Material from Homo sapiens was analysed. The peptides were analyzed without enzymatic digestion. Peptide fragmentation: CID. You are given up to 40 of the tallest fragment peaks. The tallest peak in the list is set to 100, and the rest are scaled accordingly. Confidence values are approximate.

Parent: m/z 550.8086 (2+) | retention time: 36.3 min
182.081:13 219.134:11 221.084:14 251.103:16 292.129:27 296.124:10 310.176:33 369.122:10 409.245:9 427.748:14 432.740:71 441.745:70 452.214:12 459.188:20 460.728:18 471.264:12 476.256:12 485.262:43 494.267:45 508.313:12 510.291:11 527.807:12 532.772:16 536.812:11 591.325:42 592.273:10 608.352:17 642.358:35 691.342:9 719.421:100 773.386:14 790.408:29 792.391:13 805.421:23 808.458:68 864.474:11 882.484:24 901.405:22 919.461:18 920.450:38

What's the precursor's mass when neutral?
That works out to 1099.603 Da: (m/z − 1.00728) × 2.

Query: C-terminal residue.
Leucine or isoleucine, written L/I.

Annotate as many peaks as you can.
* 219.134 = y2
* 510.291 = y4
* 591.325 = b5
* 719.421 = b6
* 882.484 = b7
* 441.745 = b7++
* 485.262 = b8++
* 864.474 = b7-H2O
* 432.740 = b7-H2O++
* 476.256 = b8-H2O++

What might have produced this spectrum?
GRTYLKYSI (0.99)
Likely also present: YQSNVVVKY, charge 2, m/z 550.29; its peaks: y1 182.081, b2 292.129, y2 310.176, y3 409.245, y4 508.313, b5 592.273, b6 691.342, b7 790.408, y7 808.458